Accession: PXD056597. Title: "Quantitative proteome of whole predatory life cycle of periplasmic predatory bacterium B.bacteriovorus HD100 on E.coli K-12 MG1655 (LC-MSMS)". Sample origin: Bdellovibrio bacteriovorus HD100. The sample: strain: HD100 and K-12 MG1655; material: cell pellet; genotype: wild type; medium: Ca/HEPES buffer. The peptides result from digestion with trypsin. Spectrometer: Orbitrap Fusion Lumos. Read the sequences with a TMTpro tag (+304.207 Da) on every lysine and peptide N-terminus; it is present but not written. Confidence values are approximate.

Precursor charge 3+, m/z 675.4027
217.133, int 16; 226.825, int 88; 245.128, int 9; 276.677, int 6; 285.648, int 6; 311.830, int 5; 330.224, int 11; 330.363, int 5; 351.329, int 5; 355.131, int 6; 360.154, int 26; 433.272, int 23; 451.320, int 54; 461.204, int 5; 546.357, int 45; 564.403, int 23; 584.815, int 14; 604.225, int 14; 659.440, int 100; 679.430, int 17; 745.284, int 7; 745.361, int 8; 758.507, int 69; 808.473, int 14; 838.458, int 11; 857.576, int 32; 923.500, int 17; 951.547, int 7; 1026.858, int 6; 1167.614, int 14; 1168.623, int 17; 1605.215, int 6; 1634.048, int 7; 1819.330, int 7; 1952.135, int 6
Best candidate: QLLVVPFDEDLK
Chance of being right: 99%
Mods: only the fixed ones | Calculated mass: 2023.1851 Da | Mass error: +0.6 ppm | Cleavages seen: 10 of 11 | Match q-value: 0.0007 | Species: Bdellovibrio bacteriovorus | Residues the ladder does not order: P6-F7
Fragment annotation: 659.440 [b3] | 758.507 [b4] | 451.320 [y1] | 546.357 [b2] | 857.576 [b5] | 360.154 [internal PFD] | 564.403 [y2] | 433.272 [b1] | 1168.623 [y7 13C] | 923.500 [y5] | 679.430 [y3] | 217.133 [internal PF-CO] | 808.473 [y4] | 604.225 [internal PFDED] | 1167.614 [y7] | 245.128 [internal PF]